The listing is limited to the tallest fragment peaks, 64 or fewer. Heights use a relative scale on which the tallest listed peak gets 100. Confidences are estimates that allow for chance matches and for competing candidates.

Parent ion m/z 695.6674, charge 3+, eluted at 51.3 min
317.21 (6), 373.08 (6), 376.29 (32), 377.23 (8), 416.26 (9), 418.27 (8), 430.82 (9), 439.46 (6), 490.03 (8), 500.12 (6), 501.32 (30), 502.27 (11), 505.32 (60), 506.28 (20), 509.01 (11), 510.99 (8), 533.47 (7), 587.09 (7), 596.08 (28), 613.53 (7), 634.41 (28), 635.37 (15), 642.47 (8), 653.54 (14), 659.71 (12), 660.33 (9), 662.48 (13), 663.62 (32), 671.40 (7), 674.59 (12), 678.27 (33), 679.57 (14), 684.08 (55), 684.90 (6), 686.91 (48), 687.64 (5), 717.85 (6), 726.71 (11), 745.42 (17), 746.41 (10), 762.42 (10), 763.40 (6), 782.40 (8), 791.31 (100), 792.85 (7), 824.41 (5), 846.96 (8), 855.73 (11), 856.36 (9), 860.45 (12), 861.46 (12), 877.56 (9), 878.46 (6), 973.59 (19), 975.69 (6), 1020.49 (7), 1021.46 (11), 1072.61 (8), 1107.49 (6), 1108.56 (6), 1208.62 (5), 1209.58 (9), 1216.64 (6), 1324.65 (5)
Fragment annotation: 376.29 [y1]; 505.32 [y2]; 634.41 [y3]; 762.42 [y4]; 877.56 [y5]; 439.46 [y5++]; 490.03 [y6++]; 533.47 [y7++]; 613.53 [y8++]; 792.85 [y11++]; 317.21 [b1]; 501.32 [b3]; 745.42 [b5]; 860.45 [b6]; 1020.49 [b7]; 510.99 [b7++]; 1107.49 [b8]; 1208.62 [b9]; 662.48 [b10++]; 726.71 [b11++]; 791.31 [b12++]; 855.73 [b13++]; 653.54 [b10-H2O++]; 377.23 [y1 isotope]; 502.27 [b3 isotope]; 506.28 [y2 isotope]; 635.37 [y3 isotope]; 746.41 [b5 isotope]; 763.40 [y4 isotope]; 878.46 [y5 isotope]
Peptide matches:
1. [TMT6plex]-SPSPFDC[Carbamidomethyl]STDQEEK[TMT6plex]	99%
Error: +1.4 ppm
Share of listed intensity explained: 52%
Bonds covered: 11 of 13
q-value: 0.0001
Source protein: Chromodomain-helicase-DNA-binding protein 6 (CHD6, Q8TD26)
Taxon: Homo sapiens
Observed mass: 2083.980 Da

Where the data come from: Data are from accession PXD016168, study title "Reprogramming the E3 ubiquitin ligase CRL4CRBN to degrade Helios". Sampled organism(s): Homo sapiens. Conditions of this sample: run type: fraction series; strain: Jurkat; material: cells; health: T-cell acute lymphoblastic leukemia cell line; time: 4 hours; tmt channels: vehicle (DMSO) x3, ALV1 1 µM, ALV2 1 µM; fraction: 8. Digestion protease: trypsin. Note that the data were acquired on Orbitrap Fusion Lumos with CID fragmentation. MS2 resolution: low (0.5 m/z tolerance).